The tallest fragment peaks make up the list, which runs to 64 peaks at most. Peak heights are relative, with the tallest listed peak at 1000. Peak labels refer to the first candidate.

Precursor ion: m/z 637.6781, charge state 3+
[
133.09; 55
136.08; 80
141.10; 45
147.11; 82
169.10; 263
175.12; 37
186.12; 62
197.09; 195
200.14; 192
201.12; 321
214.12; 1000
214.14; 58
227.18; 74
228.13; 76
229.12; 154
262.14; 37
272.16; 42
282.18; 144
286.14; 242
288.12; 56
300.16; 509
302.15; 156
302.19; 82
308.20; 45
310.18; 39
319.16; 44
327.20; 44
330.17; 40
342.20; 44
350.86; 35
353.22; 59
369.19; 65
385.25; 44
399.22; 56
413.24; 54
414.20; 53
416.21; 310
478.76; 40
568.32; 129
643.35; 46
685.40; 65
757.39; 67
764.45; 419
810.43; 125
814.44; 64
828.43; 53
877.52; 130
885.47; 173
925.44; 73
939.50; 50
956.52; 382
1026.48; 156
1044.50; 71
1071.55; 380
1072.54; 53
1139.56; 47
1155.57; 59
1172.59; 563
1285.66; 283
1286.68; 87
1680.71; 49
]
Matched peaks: 147.11 is y1 | 186.12 is a2 | 197.09 is b2-NH3 | 200.14 is int. NI-CO | 201.12 is int. DI-CO | 214.12 is b2 | 227.18 is int. IL | 228.13 is int. NI | 229.12 is int. DI | 262.14 is y2 | 288.12 is int. TDA | 300.16 is int. IAD | 310.18 is b3-NH3 | 319.16 is y3 | 327.20 is b3 | 330.17 is int. LTD | 413.24 is int. IADI | 414.20 is int. NIAD | 416.21 is y4 | 478.76 is y9++ | 643.35 is y12++ | 685.40 is y6 | 757.39 is y14++ | 814.44 is y7 | 885.47 is y8 | 939.50 is y9-NH3 | 956.52 is y9 | 1071.55 is y10 | 1155.57 is y11-NH3 | 1172.59 is y11 | 1285.66 is y12
Leading candidate: VNIADILTDAAERLPGDK
Assignment confidence: 99%
Also possible: n/a
Chemical formula: C82H139N23O29; Calculated monoisotopic mass: 1910.0109 Da; Precursor error: +0.8 ppm; Explained intensity: 65%; Cleavages seen: 14 of 17; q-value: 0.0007; Protein match: Late embryogenesis abundant protein 3 (At1g03120, Q9SA57); Residues: 123-140; Taxon: Arabidopsis thaliana; Observed mass: 1910.012 Da

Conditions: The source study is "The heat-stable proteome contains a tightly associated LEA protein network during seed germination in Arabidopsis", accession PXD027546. Source organism: Arabidopsis thaliana. The sample: strain: Col-0; genotype: wild type; extract: heat-stable protein fraction. Proteins were subjected to digestion with trypsin. Mass spectrometer: Q Exactive HF. Fragmentation method: HCD.